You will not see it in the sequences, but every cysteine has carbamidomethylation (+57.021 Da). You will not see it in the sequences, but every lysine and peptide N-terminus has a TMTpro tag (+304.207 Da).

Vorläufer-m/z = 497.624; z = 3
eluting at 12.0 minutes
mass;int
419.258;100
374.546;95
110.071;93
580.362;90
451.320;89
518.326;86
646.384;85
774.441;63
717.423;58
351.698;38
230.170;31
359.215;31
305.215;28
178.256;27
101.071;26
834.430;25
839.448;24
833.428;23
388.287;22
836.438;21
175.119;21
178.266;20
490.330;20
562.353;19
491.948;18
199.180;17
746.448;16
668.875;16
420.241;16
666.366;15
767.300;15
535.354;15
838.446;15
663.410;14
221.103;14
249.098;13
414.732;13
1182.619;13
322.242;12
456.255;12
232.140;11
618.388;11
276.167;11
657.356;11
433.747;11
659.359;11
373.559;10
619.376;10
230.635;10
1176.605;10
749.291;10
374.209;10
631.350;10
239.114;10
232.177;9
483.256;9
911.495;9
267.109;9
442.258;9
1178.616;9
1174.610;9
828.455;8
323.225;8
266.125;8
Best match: NVQQHEK, probability 99%
Explained intensity: 57% | Cleavages seen: 6 of 6 | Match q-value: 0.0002 | From protein: MKIAA0225 protein (Nup205, Q6ZQG1) | Organism: Mus musculus | Neutral mass: 1489.850 Da | Order not shown by the fragments: none
Fragment ions: 451.320 y1+, 580.362 y2+, 717.423 y3+, 359.215 y3++, 419.258 b1+, 518.326 b2+, 646.384 b3+, 774.441 b4+, 911.495 b5+, 456.255 b5++, 562.353 y2-H2O+, 828.455 y4-NH3+, 414.732 y4-NH3++, 490.330 a2+, 618.388 a3+, 746.448 a4+, 491.948 parent-NH3+++, 239.114 int HE-CO, 249.098 int HE-H2O, 266.125 int QH, 267.109 int HE, 101.071 immonium Q, 110.071 immonium H, 305.215 cleaved tag

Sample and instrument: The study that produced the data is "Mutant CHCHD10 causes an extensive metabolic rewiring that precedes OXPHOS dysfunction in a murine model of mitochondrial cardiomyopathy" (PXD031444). The sample was sourced from Mus musculus. Protein cleavage by trypsin. Fragmentation was carried out by HCD, with Orbitrap Fusion Lumos as the instrument.